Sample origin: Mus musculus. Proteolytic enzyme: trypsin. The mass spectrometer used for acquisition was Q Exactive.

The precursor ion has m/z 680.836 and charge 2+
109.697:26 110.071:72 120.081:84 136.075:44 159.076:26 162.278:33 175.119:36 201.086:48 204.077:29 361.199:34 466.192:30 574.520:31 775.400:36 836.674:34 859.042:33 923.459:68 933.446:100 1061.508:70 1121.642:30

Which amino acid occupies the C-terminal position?
Arginine (R).

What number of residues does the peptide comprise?
11 residues long.

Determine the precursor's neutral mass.
In daltons, 1359.657, from (m/z − 1.00728) × 2.

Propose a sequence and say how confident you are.
EAVQGTWDLWR
Assignment confidence: firm, 99%

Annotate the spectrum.
175.12 y1, 201.09 b2, 361.20 y2, 775.40 y5, 933.45 y7, 1061.51 y8

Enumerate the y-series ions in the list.
y1, y2, y5, y7 and y8.

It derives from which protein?
Serum amyloid A-4 protein (Saa4, P31532), residues 27 to 37.

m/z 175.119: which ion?
At m/z 175.119: y1, corresponding to the last residue (R), charge 1+.

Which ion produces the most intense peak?
m/z 933.446, ion y7, the last 7 residues (GTWDLWR), charge 1+.